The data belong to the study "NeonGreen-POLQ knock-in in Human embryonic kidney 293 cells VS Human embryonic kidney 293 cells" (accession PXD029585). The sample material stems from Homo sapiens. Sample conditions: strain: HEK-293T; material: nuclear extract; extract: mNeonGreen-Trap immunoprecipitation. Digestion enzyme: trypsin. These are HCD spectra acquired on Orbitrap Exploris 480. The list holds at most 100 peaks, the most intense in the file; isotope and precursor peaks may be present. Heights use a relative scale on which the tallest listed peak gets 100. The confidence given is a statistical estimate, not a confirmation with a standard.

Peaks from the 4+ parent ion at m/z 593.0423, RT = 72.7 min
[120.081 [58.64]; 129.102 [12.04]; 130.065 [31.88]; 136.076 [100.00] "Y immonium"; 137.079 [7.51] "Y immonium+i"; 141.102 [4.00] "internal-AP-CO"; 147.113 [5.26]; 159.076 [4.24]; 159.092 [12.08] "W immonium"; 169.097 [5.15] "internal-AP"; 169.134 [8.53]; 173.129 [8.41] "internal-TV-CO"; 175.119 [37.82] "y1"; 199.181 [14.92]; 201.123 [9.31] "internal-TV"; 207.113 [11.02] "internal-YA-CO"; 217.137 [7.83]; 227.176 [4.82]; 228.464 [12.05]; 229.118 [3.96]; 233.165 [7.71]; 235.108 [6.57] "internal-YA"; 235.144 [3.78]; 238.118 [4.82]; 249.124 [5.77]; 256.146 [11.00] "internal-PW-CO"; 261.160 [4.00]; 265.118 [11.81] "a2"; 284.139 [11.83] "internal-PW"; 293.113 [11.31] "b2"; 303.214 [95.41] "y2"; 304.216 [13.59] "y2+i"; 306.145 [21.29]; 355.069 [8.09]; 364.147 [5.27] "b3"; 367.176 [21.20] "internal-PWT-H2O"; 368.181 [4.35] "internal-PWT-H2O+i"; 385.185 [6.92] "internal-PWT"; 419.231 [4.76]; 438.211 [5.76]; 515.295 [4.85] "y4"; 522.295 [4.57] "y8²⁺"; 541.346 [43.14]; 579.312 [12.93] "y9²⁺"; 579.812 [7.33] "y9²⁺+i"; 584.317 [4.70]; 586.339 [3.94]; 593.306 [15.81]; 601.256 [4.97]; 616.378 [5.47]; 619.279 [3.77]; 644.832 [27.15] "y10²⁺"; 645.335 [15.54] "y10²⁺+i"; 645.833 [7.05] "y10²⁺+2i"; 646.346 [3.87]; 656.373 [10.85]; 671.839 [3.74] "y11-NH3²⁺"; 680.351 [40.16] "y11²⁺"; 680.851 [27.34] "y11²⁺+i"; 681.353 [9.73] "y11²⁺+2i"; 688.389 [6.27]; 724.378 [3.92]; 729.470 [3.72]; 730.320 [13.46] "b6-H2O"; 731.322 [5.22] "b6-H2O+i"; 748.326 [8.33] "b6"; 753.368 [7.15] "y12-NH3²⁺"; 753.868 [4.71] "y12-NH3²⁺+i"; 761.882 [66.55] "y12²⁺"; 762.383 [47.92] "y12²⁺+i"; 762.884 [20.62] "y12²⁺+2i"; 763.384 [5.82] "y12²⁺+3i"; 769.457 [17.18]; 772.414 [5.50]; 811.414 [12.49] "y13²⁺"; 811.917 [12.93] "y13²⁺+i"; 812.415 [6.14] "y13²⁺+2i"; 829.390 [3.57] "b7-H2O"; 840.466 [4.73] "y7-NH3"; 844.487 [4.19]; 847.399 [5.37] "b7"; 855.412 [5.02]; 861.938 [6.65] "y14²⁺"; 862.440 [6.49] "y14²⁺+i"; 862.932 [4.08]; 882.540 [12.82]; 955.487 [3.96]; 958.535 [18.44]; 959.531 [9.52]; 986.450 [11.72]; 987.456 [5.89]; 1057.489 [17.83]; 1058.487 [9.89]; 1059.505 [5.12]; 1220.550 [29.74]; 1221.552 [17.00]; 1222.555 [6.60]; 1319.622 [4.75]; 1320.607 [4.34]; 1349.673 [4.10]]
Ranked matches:
- YEAPWTVYAMNWSVRPDKR, probability 0.99
Formula: C109H157N29O29S; Precursor error: -0.9 ppm; Matched intensity: 60%; Backbone bonds with an ion: 12 of 18; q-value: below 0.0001; Stretches of unproven order: Y1-E2, P4-W5, W12-R15, P16-D17